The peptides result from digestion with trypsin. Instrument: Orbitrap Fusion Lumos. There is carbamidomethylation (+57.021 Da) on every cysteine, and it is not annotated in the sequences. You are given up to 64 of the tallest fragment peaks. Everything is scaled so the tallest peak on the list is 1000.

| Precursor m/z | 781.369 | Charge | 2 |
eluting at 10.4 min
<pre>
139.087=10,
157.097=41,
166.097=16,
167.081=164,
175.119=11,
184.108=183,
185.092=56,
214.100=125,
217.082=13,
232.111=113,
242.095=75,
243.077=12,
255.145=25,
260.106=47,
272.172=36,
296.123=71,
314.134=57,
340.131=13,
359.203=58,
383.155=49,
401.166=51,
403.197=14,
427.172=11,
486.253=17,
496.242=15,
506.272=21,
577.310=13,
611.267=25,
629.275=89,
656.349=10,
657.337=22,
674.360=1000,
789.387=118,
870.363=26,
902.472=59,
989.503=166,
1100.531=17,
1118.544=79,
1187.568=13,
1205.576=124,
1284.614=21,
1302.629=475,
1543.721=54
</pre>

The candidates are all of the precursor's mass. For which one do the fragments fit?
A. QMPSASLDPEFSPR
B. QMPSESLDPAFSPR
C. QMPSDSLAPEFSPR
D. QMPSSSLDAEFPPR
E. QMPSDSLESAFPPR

Answer B: QMPSESLDPAFSPR.

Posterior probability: 99%
What each peak is:
157.097: internal-PS-CO
167.081: internal-PS-H2O
175.119: y1
185.092: internal-PS
217.082: internal-SE
232.111: a2
242.095: b2-H2O
243.077: b2-NH3
255.145: y2-NH3
260.106: b2
272.172: y2
296.123: internal-PSE-H2O
314.134: internal-PSE
340.131: b3-NH3
359.203: y3
401.166: internal-PSES
403.197: internal-PAFS
486.253: y9-H2O^2
506.272: y4
577.310: y5
629.275: internal-PSESLD
656.349: y6-H2O
657.337: y6-NH3
674.360: y6
789.387: y7
870.363: b8-H2O
902.472: y8
989.503: y9
1100.531: y10-H2O
1118.544: y10
1187.568: y11-H2O
1205.576: y11
1284.614: y12-H2O
1302.629: y12